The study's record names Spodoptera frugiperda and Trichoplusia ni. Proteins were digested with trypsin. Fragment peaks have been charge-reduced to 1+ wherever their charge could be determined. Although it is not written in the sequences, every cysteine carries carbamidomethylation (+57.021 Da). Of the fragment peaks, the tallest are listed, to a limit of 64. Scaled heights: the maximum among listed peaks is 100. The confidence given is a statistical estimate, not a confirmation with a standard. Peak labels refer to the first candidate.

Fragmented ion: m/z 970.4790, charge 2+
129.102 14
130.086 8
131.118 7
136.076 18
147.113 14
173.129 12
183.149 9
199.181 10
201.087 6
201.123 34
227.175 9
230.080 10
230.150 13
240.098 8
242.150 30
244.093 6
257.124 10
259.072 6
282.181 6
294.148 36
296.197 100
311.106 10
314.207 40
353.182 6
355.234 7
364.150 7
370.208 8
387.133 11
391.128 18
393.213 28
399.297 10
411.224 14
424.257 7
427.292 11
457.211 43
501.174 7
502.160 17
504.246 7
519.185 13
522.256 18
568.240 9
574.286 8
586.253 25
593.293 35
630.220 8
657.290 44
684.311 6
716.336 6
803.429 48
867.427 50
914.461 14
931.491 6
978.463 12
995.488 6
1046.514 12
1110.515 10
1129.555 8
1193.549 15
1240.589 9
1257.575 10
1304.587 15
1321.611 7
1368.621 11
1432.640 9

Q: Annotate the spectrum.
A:
147.113	y1
294.148	y2
457.211	y3
586.253	y4
657.290	y5
867.427	y7
995.488	y8
1110.515	y9
201.123	b2
314.207	b3
427.292	b4
129.102	y1-H2O
130.086	y1-NH3
230.150	y2-CH4SO
393.213	y3-CH4SO
522.256	y4-CH4SO
568.240	y4-H2O
593.293	y5-CH4SO
803.429	y7-CH4SO
931.491	y8-CH4SO
978.463	y8-NH3
1046.514	y9-CH4SO
1193.549	y10-CH4SO
1321.611	y11-CH4SO
296.197	b3-H2O
173.129	a2
399.297	a4
199.181	int. IL-CO
201.087	int. AE
227.175	int. IL
242.150	int. LQ
244.093	int. DQ
257.124	int. QQ
282.181	int. PIA
311.106	int. YM[+15.9949]
355.234	int. ILQ
364.150	int. AEY
370.208	int. LQQ
391.128	int. QM[+15.9949]D
411.224	int. PIAE
519.185	int. QQM[+15.9949]D
574.286	int. PIAEY
136.076	imm. Y

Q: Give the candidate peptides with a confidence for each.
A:
1. LSILQQM[+15.9949]DQPIAEYM[+15.9949]K | 99%

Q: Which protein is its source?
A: Presequence protease, mitochondrial (SFRICE_041661, A0A2H1W6R8, Spodoptera frugiperda), residues 929 to 944; it is shared, with other genes numbering 3.